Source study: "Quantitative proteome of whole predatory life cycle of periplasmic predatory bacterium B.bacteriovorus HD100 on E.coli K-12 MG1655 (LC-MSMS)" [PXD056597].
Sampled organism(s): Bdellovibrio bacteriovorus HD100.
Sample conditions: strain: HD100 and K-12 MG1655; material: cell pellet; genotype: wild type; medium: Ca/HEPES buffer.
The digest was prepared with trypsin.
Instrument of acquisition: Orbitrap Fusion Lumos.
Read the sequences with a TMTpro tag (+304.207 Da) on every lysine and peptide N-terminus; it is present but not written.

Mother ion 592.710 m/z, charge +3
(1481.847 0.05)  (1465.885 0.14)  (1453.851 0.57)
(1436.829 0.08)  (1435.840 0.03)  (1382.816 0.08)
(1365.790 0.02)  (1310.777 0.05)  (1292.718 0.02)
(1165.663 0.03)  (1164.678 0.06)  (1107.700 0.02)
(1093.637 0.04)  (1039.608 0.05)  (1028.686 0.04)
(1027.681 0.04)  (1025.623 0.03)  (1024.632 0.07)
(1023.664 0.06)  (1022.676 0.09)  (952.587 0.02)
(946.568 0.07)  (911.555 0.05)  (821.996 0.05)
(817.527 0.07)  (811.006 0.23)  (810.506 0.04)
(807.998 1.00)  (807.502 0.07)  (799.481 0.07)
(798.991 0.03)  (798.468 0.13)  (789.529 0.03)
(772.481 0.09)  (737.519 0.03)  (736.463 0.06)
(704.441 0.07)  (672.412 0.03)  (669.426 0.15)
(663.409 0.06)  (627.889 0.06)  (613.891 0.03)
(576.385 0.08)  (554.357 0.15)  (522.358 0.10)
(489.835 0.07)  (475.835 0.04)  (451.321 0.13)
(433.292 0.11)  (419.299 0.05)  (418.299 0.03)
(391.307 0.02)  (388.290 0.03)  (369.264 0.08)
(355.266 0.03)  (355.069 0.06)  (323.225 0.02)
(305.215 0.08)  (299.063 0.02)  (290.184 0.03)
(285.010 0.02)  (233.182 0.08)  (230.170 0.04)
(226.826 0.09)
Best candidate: KQIEFAK, likely, 65% or KQLEFAK, unlikely, 35%
Precursor neutral mass: 1775.108 Da
Fragment ions (best match): intact tag 305.215; b1 2+ 369.264; b2 2+ 433.292; y1 451.321; b3 2+ 489.835; y2 522.358; b4 2+ 554.357; b5 2+ 627.889; b6 2+ 663.409; y3 669.426; b1 737.519; y4 798.468; y5 911.555; y6 1039.608; b4 1107.700